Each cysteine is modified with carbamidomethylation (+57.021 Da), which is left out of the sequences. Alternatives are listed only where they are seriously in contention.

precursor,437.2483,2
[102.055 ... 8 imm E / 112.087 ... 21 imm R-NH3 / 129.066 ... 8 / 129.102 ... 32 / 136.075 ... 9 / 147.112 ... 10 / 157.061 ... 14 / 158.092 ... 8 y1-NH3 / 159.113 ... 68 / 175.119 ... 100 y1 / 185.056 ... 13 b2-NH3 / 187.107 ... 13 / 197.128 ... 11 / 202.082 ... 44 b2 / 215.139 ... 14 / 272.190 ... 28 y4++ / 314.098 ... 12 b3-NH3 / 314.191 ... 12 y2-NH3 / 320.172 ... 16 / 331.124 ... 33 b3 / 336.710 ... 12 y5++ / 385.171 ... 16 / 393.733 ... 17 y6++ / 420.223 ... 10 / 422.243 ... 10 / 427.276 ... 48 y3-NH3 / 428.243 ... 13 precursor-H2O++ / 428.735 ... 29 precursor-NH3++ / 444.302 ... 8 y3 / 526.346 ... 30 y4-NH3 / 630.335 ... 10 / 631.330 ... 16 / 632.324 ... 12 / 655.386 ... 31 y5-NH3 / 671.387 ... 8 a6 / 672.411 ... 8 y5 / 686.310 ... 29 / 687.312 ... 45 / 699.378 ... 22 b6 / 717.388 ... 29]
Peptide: SNEVLRR [0.99]
Precursor error: -0.9 ppm | Share of listed intensity explained: 57% | Backbone bonds with an ion: 5 of 6 | Taxon: Mus musculus | Order not shown by the fragments: L5-R6

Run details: Sample origin: Mus musculus. Conditions of this sample: genotype: wild type; material: bladder; extract: integral membrane fraction (carbonate-extracted); time: adult. Proteolysis: trypsin.